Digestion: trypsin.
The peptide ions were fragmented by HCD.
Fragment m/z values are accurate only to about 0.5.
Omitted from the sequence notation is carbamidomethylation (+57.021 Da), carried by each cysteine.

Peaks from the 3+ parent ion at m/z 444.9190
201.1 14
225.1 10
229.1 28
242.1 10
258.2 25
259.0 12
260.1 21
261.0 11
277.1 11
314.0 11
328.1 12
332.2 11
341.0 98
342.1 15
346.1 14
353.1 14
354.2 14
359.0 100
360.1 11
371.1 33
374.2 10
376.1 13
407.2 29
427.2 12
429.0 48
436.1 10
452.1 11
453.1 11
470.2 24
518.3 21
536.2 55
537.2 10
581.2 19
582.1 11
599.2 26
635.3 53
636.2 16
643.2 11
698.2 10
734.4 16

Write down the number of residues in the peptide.
The peptide has 11 residues.

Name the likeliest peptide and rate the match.
QELVEVVEFLK - 0.99

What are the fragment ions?
y_2: 260.1
y_3: 407.2
y_4: 536.2
y_5: 635.3
y_6: 734.4
b_2: 258.2
b_3: 371.1
b_4: 470.2
b_5: 599.2
b_6: 698.2
y_2-H2O: 242.1
b_3-H2O: 353.1
b_3-NH3: 354.2
b_5-H2O: 581.2
y_5 iso1: 636.2